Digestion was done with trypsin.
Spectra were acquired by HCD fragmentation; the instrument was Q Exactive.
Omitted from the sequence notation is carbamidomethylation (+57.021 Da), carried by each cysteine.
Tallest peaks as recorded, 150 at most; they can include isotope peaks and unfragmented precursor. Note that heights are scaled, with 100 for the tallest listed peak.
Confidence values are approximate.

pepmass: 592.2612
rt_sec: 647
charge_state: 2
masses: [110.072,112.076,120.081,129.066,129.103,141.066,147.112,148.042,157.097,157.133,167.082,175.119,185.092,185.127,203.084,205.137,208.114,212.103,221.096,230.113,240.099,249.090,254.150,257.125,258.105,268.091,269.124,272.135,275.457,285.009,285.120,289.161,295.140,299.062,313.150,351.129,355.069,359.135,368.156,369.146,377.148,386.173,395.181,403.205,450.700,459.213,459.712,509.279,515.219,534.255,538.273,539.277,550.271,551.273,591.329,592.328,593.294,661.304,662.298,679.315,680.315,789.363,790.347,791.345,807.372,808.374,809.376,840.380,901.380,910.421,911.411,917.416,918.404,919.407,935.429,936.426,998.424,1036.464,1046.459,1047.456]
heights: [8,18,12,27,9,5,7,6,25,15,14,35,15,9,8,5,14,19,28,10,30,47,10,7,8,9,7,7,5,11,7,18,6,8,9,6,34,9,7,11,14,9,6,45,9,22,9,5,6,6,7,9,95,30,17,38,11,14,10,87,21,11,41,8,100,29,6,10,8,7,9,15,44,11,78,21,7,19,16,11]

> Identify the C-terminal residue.
Arginine, symbol R.

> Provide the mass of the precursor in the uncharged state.
In daltons, 1182.508, from (m/z − 1.00728) × 2.

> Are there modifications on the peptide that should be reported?
Yes, it has oxidation on M1.

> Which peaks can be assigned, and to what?
175.119 y1 +R, 289.161 y2 +N, 403.205 y3 +N, 550.271 y4 +F, 679.315 y5 +E, 807.372 y6 +Q, 935.429 y7 +Q, 249.090 b2 +M[+15.9949]T, 377.148 b3 +Q, 272.135 y2-NH3, 386.173 y3-NH3, 661.304 y5-H2O, 789.363 y6-H2O, 790.347 y6-NH3, 395.181 y6-H2O^2, 917.416 y7-H2O, 918.404 y7-NH3, 459.213 y7-H2O^2, 185.092 b2-CH4SO, 313.150 b3-CH4SO, 359.135 b3-H2O, 221.096 a2, 212.103 int(TQ-H2O), 230.113 int(TQ), 240.099 int(QE-H2O), 257.125 int(QQ), 258.105 int(QE), 120.081 immonium F, 459.712 y7-H2O^2 iso1, 551.273 y4 iso1, 680.315 y5 iso1, 791.345 y6-NH3 iso1, 808.374 y6 iso1, 809.376 y6 iso2, 919.407 y7-NH3 iso1, 936.426 y7 iso1

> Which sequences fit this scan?
M[+15.9949]TQQEFNNR
Confidence: 99%